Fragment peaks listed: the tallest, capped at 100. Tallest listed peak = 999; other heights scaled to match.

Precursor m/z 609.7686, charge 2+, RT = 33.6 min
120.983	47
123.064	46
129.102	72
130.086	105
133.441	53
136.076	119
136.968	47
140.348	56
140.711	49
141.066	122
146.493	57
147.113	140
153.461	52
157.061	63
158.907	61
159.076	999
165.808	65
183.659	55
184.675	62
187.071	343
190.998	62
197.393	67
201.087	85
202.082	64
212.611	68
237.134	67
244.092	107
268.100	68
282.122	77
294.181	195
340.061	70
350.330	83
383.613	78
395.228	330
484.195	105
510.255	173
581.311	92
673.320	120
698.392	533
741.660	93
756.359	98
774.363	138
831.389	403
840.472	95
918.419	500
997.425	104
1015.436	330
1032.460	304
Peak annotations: y1 = 147.113 | y2 = 294.181 | y3 = 395.228 | y4 = 510.255 | y5 = 673.320 | y6 = 774.363 | y7 = 831.389 | y8 = 918.419 | y9 = 1032.460 | b2 = 187.071 | y1-H2O = 129.102 | y1-NH3 = 130.086 | y6-H2O = 756.359 | y9-NH3 = 1015.436 | a2 = 159.076 | internal NS = 202.082 | Imm-Y = 136.076
Candidate sequences:
* DANSGTYDTFK [high, 99%]
Mods: none; Theoretical neutral mass: 1217.5200 Da; Precursor error: +2.1 ppm; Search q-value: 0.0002; Source protein: OmpA-like domain-containing protein (THSYN_09905, A0A2K8U6Q7); Taxon: Candidatus Thiodictyon; Order not fixed by the main ion series: D1-A2

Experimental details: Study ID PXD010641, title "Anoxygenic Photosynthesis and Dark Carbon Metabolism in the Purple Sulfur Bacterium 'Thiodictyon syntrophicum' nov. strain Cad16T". The sample material stems from Candidatus Thiodictyon syntrophicum str. Cad16. The proteins were cleaved with trypsin. Instrument = Q Exactive; fragmentation = HCD.